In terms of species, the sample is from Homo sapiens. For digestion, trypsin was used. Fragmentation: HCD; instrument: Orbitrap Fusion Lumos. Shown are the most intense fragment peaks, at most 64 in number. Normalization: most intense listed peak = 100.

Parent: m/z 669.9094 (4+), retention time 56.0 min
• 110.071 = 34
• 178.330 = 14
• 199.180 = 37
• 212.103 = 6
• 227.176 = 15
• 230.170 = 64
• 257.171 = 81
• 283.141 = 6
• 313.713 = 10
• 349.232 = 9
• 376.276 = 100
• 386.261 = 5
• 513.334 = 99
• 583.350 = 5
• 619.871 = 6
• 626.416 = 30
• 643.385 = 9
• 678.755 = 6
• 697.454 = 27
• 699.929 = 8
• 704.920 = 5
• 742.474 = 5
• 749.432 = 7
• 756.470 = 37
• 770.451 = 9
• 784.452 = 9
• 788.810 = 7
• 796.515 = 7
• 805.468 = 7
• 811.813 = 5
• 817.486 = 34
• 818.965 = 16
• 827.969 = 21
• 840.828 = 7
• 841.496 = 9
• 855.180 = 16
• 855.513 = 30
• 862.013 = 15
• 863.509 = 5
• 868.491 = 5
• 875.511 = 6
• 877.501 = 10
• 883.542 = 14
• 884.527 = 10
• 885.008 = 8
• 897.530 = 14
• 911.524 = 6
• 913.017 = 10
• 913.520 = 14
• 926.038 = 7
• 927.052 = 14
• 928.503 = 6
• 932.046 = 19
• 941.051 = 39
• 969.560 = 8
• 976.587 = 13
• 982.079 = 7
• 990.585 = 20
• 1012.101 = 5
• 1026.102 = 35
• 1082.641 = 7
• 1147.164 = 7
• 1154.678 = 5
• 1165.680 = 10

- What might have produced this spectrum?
  ILSTIDRELLK[TMT6plex]PNASVALHK[TMT6plex] (confident, 99%)

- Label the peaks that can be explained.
  imm. H = 110.07, a2 = 199.18, PN internal = 212.10, b2 = 227.18, intact tag = 230.17, y2(2+) = 257.17, PNA internal = 283.14, y3(2+) = 313.71, y4(2+) = 349.23, y1 = 376.28, y2 = 513.33, y9(2+) = 583.35, y3 = 626.42, y14(3+) = 678.76, y4 = 697.45, b11(2+) = 756.47, y5 = 796.52, y18(3+) = 817.49, y19(3+) = 855.18, y19(3+) 13C = 855.51, b13(2+) = 862.01, y6 = 883.54, b14(2+) = 897.53, b8 = 928.50, b15-18(2+) = 932.05, b15(2+) = 941.05, b16-17(2+) = 982.08, b16(2+) = 990.59, b17(2+) = 1026.10, b18(2+) = 1082.64, b10 = 1154.68, y9 = 1165.68

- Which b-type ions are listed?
  b2, b8, b10, b11, b13, b14, b15, b16, b17 and b18.

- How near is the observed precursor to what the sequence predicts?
  Error -0.7 ppm vs. calculated m/z 669.9099.

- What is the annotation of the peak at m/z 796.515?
  Ion y5 is the peak at m/z 796.515: the last 5 residues (VALHK), charge 1+.